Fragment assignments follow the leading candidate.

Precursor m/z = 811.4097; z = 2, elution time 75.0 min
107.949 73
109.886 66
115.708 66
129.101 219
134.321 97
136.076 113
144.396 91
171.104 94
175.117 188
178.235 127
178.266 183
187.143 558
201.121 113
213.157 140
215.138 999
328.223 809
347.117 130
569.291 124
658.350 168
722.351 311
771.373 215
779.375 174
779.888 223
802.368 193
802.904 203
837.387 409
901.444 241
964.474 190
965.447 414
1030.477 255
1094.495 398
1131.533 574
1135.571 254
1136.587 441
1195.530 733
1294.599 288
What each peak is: 175.12 is y1+ +R | 722.35 is y6+ | 837.39 is y7+ +N(+0.98) | 965.45 is y9+ +GA | 1094.50 is y10+ +E | 1195.53 is y11+ +T | 1294.60 is y12+ +V | 215.14 is b2+ +TI | 328.22 is b3+ +L | 658.35 is y6-CH4SO+ | 901.44 is y9-CH4SO+ | 1030.48 is y10-CH4SO+ | 1131.53 is b11-NH3+ | 187.14 is a2+ | 802.90 is parent-NH3++
Peptide: TILVTEGAN(+0.98)TM(+15.99)DIAR
ID confidence: almost certain
Chemical formula: C67H116N18O26S; Monoisotopic mass: 1620.8029 Da; Matched intensity: 66%; Backbone bonds with an ion: 8 of 14; Precursor neutral mass: 1620.805 Da; Residues the ladder does not order: T1-I2, G7-A8, T10-A14

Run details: Recorded for this sample: organism: Saccharomyces cerevisiae. The proteins were cleaved with trypsin. For these spectra the fragmentation method was HCD.